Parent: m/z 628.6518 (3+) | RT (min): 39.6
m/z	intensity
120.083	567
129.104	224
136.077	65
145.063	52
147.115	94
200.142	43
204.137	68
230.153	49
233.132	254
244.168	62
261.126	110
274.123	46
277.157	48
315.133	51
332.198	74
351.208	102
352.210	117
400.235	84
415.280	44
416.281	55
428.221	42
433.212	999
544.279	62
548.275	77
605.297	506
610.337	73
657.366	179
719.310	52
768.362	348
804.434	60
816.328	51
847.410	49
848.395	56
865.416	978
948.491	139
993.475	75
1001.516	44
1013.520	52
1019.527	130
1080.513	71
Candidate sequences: {"TKQDALFSGAPYGSENAK": "99%"}
Mods: none; Molecular formula: C82H126N22O29; Share of listed intensity explained: 86%; Backbone bonds with an ion: 12 of 17; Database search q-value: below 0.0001; Species: Leuconostoc gelidum; Precursor neutral mass: 1882.934 Da; Order not fixed by the main ion series: T1-K2, Q3-A5, S14-E15, N16-A17
Fragment annotation:
- imm. F, 120.08
- y1-H2O, 129.10
- imm. Y, 136.08
- SG internal, 145.06
- y1, 147.12
- y2-H2O, 200.14
- b2, 230.15
- PY-CO internal, 233.13
- PY internal, 261.13
- QDA internal, 315.13
- y3, 332.20
- QDAL internal, 428.22
- y8²⁺, 433.21
- b5, 544.28
- y5, 548.28
- y6, 605.30
- b6, 657.37
- y7, 768.36
- b7, 804.43
- y8-H2O, 847.41
- y8-NH3, 848.40
- y8, 865.42
- b9, 948.49
- y10, 993.48
- b10-H2O, 1001.52
- b10, 1019.53
- y11, 1080.51

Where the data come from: Sample details: material: bacterial cells; medium: meat simulation medium; time: exponential growth phase. Digestion: trypsin. The mass spectrometer used was Q Exactive HF-X, with HCD as the fragmentation method.